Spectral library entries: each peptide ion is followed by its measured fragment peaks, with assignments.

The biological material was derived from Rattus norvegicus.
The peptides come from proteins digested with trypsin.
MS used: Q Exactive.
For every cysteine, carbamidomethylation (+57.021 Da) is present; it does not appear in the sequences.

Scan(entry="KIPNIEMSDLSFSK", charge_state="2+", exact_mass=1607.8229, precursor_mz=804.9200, mzs=np.array([115.09, 120.08, 129.10, 136.07, 147.11, 167.08, 169.13, 175.12, 183.15, 184.11, 197.16, 200.14, 212.10, 215.14, 216.13, 224.18, 228.13, 229.13, 233.16, 234.15, 242.19, 244.16, 260.11, 280.16, 297.19, 325.19, 357.18, 381.21, 409.21, 421.19, 426.24, 428.25, 437.20, 454.23, 468.24, 522.26, 566.37, 581.33, 585.27, 696.35, 698.89, 783.39, 787.33, 900.41, 913.22, 914.43, 927.59, 985.47, 987.44, 992.99, 1043.47, 1071.51, 1076.51, 1134.51, 1156.55, 1181.61, 1210.62, 1254.58, 1270.59, 1349.66, 1350.63, 1367.65, 1480.74, 1608.83]), intensities=np.array([14, 64, 638, 31, 64, 27, 13, 20, 12, 46, 56, 57, 320, 16, 20, 41, 29, 17, 11, 89, 50, 58, 22, 14, 18, 129, 16, 51, 17, 11, 11, 12, 29, 84, 62, 11, 14, 94, 30, 49, 15, 116, 50, 22, 30, 194, 40, 13, 14, 14, 245, 13, 17, 13, 166, 27, 24, 15, 145, 33, 46, 999, 36, 207]), ion=["", "immonium F", "y1-H2O", "", "y1", "", "", "", "", "int(PN-CO)", "", "int(NI-CO)", "int(PN)", "", "y2-H2O", "b2-H2O", "int(NI)", "", "", "y2", "b2", "", "", "", "", "int(IPN)", "int(NIE)", "y3", "", "", "", "", "", "int(PNIE)", "y4", "", "b5", "y5", "int(PNIEM)", "y6", "", "y7", "", "", "", "y8", "", "", "", "", "y9", "", "", "", "y10", "", "b11-H2O", "", "y11", "", "y12-NH3", "y12", "y13", "parent"])
Posterior probability: 99%

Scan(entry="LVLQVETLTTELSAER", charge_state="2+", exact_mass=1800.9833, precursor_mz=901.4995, mzs=np.array([129.10, 130.09, 131.12, 136.07, 147.11, 169.10, 175.12, 181.10, 183.11, 185.16, 200.14, 213.16, 225.12, 228.13, 232.28, 236.48, 241.08, 242.15, 246.13, 274.12, 295.18, 326.24, 339.17, 341.22, 426.30, 437.19, 454.30, 462.23, 466.23, 470.26, 502.33, 575.31, 581.26, 587.36, 723.33, 747.38, 764.90, 805.41, 859.49, 885.46, 906.45, 1018.44, 1019.53, 1092.63, 1100.53, 1120.57, 1205.62, 1232.60, 1244.58, 1249.62, 1315.59, 1348.69, 1459.74, 1476.75, 1528.81, 1590.86]), intensities=np.array([102, 63, 83, 136, 115, 47, 136, 56, 59, 261, 67, 415, 58, 208, 41, 105, 45, 343, 327, 162, 76, 62, 61, 201, 49, 97, 92, 63, 54, 46, 56, 107, 67, 292, 55, 52, 48, 148, 170, 207, 451, 57, 250, 79, 74, 422, 52, 112, 63, 999, 56, 849, 78, 230, 66, 69]), ion=["", "", "", "", "", "", "y1", "", "", "a2", "", "b2", "", "", "", "", "", "int(LQ)", "", "", "", "b3", "", "int(VLQ)", "a4", "", "b4", "y4", "", "int(LQVE)", "", "y5", "", "", "", "", "", "y7", "", "", "y8", "", "y9", "", "", "y10", "", "y11-NH3", "", "y11", "", "y12", "y13-NH3", "y13", "", ""])
Posterior probability: 99%

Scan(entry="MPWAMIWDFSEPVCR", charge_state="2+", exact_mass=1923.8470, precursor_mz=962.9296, mzs=np.array([136.08, 159.09, 175.12, 177.10, 197.13, 214.15, 216.10, 236.06, 242.15, 250.12, 282.18, 284.14, 311.17, 355.18, 415.18, 439.61, 458.22, 486.22, 509.24, 525.32, 527.25, 531.27, 544.26, 560.01, 614.05, 646.35, 657.35, 658.89, 752.44, 863.93, 894.41, 917.58, 943.59, 954.09, 1155.62, 1195.53, 1269.72, 1308.60, 1439.62, 1918.20]), intensities=np.array([123, 264, 95, 99, 166, 161, 92, 87, 152, 67, 68, 158, 111, 314, 149, 82, 104, 340, 139, 94, 86, 241, 82, 91, 98, 112, 102, 110, 91, 92, 153, 96, 119, 189, 999, 750, 113, 383, 374, 713]), ion=["", "immonium W", "y1", "", "", "", "", "", "", "", "", "", "", "int(PWA)", "b3", "", "a4", "b4", "", "", "", "y4", "", "", "", "", "", "", "", "", "y7", "", "", "", "", "y9", "", "y10", "y11", ""])
Posterior probability: 99%

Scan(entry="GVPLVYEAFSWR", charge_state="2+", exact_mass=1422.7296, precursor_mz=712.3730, mzs=np.array([101.07, 102.06, 104.05, 110.07, 112.08, 115.09, 120.08, 129.10, 136.08, 147.11, 157.10, 159.09, 169.12, 172.07, 173.13, 175.12, 183.15, 201.12, 211.14, 213.16, 249.12, 254.15, 282.22, 293.11, 310.21, 339.24, 364.15, 367.23, 380.19, 385.24, 448.23, 449.77, 460.78, 462.78, 473.27, 550.29, 555.32, 568.28, 595.30, 612.30, 630.89, 653.89, 666.33, 672.32, 680.92, 699.38, 727.38, 784.38, 795.38, 798.39, 869.38, 873.80, 903.46, 958.44, 1031.50, 1057.51, 1100.58, 1170.59, 1267.64, 1320.78, 1345.84, 1363.82, 1393.79, 1405.84]), intensities=np.array([24, 23, 40, 91, 26, 35, 210, 210, 121, 38, 38, 72, 34, 21, 28, 67, 603, 53, 731, 23, 69, 73, 25, 27, 226, 23, 20, 67, 29, 27, 43, 21, 21, 26, 46, 23, 56, 37, 71, 30, 28, 26, 184, 30, 26, 25, 70, 71, 232, 123, 128, 22, 21, 999, 28, 763, 26, 238, 287, 49, 170, 163, 51, 122]), ion=["", "immonium E", "", "", "", "", "immonium F", "a2", "immonium Y", "", "b2", "immonium W", "", "", "", "y1", "int(PL-CO)", "", "int(PL)", "int(LV)", "", "b3", "", "int(YE)", "int(VPL)", "a4", "int(YEA)", "b4", "", "", "y3", "", "", "", "int(PLVY)", "", "", "", "y4", "", "", "", "y5", "", "", "", "", "", "y6", "", "", "", "", "y7", "", "y8", "", "y9", "y10", "", "", "", "", ""])
Posterior probability: 99%

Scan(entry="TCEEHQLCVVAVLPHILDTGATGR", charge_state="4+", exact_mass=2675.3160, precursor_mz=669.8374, mzs=np.array([187.11, 207.12, 223.16, 225.16, 232.11, 234.09, 235.12, 243.13, 251.15, 260.11, 262.08, 265.12, 270.18, 293.11, 310.17, 348.20, 364.15, 379.15, 449.69, 458.20, 461.24, 506.30, 524.21, 529.71, 562.29, 628.42, 657.23, 677.32, 685.34, 717.39, 785.28, 790.40, 797.32, 810.47, 830.47, 835.48, 854.45, 880.36, 890.46, 898.37, 903.49, 967.40, 977.55, 1001.51, 1040.55, 1048.56, 1058.40, 1066.48, 1137.60, 1139.61, 1157.46, 1177.43, 1250.68, 1305.06, 1422.80, 1450.59, 1519.86, 1545.11, 1560.32, 1705.90, 1875.53, 2024.13, 2130.67, 2306.25]), intensities=np.array([50, 57, 38, 34, 48, 37, 378, 41, 75, 35, 110, 57, 230, 69, 39, 94, 56, 38, 35, 69, 49, 106, 40, 113, 271, 58, 67, 194, 46, 114, 181, 601, 48, 46, 83, 64, 37, 38, 46, 294, 487, 99, 49, 113, 151, 115, 231, 56, 972, 177, 191, 149, 84, 125, 125, 217, 235, 197, 426, 999, 218, 77, 308, 34]), ion=["", "int(PH-CO)", "int(HI-CO)", "", "int(CV-CO)", "a2", "int(PH)", "", "int(HI)", "int(CV)", "b2", "", "int(VVA)", "", "", "int(LPH)", "", "", "b7^2", "", "y5", "", "int(EEHQ)", "b8^2", "y6", "", "b5", "y7", "", "", "b6", "y8", "", "", "", "", "", "b7-H2O", "", "b7", "y9", "", "", "", "y10", "", "b8", "", "y11", "", "b9", "", "y12", "", "", "", "y15", "", "", "", "", "", "", ""])
Posterior probability: 99%